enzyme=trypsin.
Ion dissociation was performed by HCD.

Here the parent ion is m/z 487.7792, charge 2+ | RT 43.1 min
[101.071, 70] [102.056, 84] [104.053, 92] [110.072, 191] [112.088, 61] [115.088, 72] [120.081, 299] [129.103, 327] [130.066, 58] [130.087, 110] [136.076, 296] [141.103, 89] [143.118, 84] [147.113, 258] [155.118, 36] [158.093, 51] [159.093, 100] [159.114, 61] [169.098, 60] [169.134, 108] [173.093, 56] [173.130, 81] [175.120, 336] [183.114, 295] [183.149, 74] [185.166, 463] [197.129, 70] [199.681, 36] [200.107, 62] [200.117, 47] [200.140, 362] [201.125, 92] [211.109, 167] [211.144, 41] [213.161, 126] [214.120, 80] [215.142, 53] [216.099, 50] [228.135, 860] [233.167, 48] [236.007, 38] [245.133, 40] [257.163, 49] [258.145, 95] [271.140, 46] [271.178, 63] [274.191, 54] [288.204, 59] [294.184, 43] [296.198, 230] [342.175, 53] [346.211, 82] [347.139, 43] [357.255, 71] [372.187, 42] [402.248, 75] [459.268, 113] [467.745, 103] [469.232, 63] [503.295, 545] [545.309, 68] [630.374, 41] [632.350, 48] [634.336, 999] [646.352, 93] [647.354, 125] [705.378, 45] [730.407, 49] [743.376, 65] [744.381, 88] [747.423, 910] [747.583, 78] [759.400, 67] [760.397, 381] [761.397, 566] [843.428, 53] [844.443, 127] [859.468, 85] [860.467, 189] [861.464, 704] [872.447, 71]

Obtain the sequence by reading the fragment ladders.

The precursor at m/z 487.7792 with charge 2+ has a neutral mass of 973.544 Da.

Beginning at water plus a proton (19.018), read the y ions from the C-terminus:
y1 175.120: +156.102 = R
y2 288.204: +113.084 = L/I
y3 402.248: +114.044 = N
y4 503.295: +101.047 = T
y5 634.336: +131.041 = M
y6 747.423: +113.087 = L/I
y7 861.464: +114.041 = N
The gap from the last y ion to the whole peptide (MH+) is 113.09, which corresponds to L/I

The match is the peptide INIMTNLR. Its calculated mass is 973.538 Da. Telling L from I takes more than these masses.

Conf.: near certain
Annotation:
- y1, 175.12
- y2, 288.20
- y3, 402.25
- y4, 503.30
- y5, 634.34
- y6, 747.42
- y7, 861.46
- b2, 228.14
- y1-NH3, 158.09
- y2-NH3, 271.18
- y7-NH3, 844.44
- b2-NH3, 211.11
- a2, 200.14
- int TN, 216.10
- int IM, 245.13
- int MTN, 347.14
- Imm-M, 104.05
- Imm-R-NH3, 112.09